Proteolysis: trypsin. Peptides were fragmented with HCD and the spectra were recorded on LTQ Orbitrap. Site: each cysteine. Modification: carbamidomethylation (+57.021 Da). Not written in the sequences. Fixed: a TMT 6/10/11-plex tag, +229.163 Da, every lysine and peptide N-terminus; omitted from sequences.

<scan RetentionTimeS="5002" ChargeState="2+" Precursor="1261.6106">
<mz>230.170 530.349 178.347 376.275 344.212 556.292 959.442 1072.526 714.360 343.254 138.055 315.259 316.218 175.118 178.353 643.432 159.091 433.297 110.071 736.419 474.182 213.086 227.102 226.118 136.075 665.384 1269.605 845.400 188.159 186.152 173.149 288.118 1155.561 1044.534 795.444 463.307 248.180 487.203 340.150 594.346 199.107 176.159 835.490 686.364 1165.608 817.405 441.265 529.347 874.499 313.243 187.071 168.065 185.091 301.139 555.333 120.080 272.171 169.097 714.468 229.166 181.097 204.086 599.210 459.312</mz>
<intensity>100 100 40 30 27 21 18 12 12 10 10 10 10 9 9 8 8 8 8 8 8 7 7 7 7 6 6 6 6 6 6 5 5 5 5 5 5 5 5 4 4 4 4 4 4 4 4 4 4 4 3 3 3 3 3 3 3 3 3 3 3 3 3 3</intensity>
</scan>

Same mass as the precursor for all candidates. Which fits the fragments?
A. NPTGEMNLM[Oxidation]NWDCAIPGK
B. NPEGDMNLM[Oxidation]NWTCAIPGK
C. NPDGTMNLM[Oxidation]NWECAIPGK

Selected: C, NPDGTMNLM[Oxidation]NWECAIPGK. Matched b and y ions by option: 8 for A, 8 for B and 13 for C.

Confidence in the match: high, 99%
Labelled peaks: y1 (376.275) | y2 (433.297) | y3 (530.349) | y4 (643.432) | y5 (714.468) | y6 (874.499) | b1 (344.212) | b2 (441.265) | b3 (556.292) | b5 (714.360) | b6 (845.400) | b7 (959.442) | b8 (1072.526) | b9-CH4SO (1155.561) | b10-CH4SO (1269.605) | a1 (316.218) | a5 (686.364) | a6 (817.405) | a8 (1044.534) | int(PD-CO) (185.091) | int(PD) (213.086) | immonium W (159.091) | cleaved tag (230.170)